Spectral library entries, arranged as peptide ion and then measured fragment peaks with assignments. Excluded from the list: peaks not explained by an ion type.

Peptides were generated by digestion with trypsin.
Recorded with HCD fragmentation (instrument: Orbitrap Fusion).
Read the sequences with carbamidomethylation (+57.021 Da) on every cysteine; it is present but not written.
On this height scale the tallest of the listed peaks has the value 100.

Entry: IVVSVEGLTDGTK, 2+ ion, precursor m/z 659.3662
129.102;31 = y1-18
130.086;11 = y1-17
147.113;17 = y1
159.113;8 = int VS-28
169.097;12 = int VS-18
185.165;100 = a2
187.108;18 = int VS
197.128;8 = int LT-18
213.160;88 = b2
215.140;22 = int LT
305.182;11 = y3
312.227;13 = b3
381.250;19 = b4-18
521.257;15 = y5
691.362;26 = y7
802.396;8 = y8-18
820.401;40 = y8
919.472;15 = y9
1006.503;64 = y10
1087.565;8 = y11-18
1105.571;73 = y11
Posterior probability: 0.99

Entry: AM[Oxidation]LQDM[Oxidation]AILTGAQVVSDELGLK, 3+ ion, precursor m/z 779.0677
129.066;6 = int GA
129.102;10 = y1-18
147.113;18 = y1
159.076;6 = int TG
197.128;11 = int LT-18
200.103;8 = int AQ
215.139;7 = int LT
219.080;20 = b2
228.134;10 = int QV
230.114;8 = int TGA
257.124;10 = int GAQ
317.218;16 = y3
332.163;9 = b3
334.106;7 = int DM[Oxidation]A
358.172;16 = int TGAQ
430.302;8 = y4
447.189;5 = int DM[Oxidation]AI
460.222;6 = b4
535.298;11 = y10-18^2
559.346;8 = y5
575.248;12 = b5
674.368;17 = y6
722.281;6 = b6
729.323;8 = b7-64
761.403;56 = y7
793.320;27 = b7
842.404;10 = b8-64
860.471;100 = y8
906.403;33 = b8
955.489;5 = b9-64
959.538;50 = y9
1019.495;18 = b9
1070.570;6 = y10-17
1087.598;19 = y10
1158.632;7 = y11
1215.653;12 = y12
Posterior probability: 0.99

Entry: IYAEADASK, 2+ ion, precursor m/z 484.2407
129.102;100 = y1-18
130.086;30 = y1-17
136.076;60 = imm Y
147.113;39 = y1
216.134;12 = y2-18
249.160;62 = a2
277.154;19 = b2
305.181;18 = y3
491.246;23 = y5
620.287;9 = y6
691.326;77 = y7
854.387;32 = y8
Posterior probability: 0.99

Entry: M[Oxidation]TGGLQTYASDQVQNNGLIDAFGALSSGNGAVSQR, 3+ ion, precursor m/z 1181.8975
136.076;12 = imm Y
175.119;18 = y1
242.150;100 = int GAL
390.210;55 = y3
476.213;12 = b5
489.277;18 = y4
604.275;16 = b6
617.335;21 = y6
731.380;15 = y7
788.401;45 = y8
850.372;13 = b8-18
875.432;52 = y9
939.420;15 = b9
962.464;98 = y10
1075.549;41 = y11
1146.578;19 = y12
1203.608;71 = y13
1350.669;18 = y14
1421.709;11 = y15
1536.731;21 = y16
Posterior probability: 0.99

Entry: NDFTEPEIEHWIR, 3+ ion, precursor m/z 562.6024
120.081;40 = imm F
159.091;4 = imm W
175.119;17 = y1
202.082;14 = a2
203.103;10 = int TE-28
212.067;7 = b2-18
221.128;7 = int FT-28
227.103;22 = int EP
230.077;30 = b2
231.097;8 = int TE
231.113;12 = int FT-18
235.107;11 = int DF-28
249.124;8 = int FT
263.102;4 = int DF
288.203;5 = y2
306.174;9 = y4^2
377.145;5 = b3
427.236;6 = y6^2
474.281;14 = y3
540.284;100 = y8^2
595.802;30 = y9-18^2
611.341;14 = y4
655.329;11 = y10^2
728.861;6 = y11^2
740.385;21 = y5
853.466;12 = y6
982.512;6 = y7
1079.565;33 = y8
Posterior probability: 0.99

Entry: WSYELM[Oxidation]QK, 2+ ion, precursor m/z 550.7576
129.102;56 = y1-18
130.086;19 = y1-17
136.076;62 = imm Y
147.113;31 = y1
159.092;100 = imm W
257.160;16 = y2-18
274.118;19 = b2
422.205;28 = y3
535.289;25 = y4
664.331;25 = y5
763.396;17 = y6-64
827.396;38 = y6
850.429;34 = y7-64
914.428;34 = y7
Posterior probability: 0.99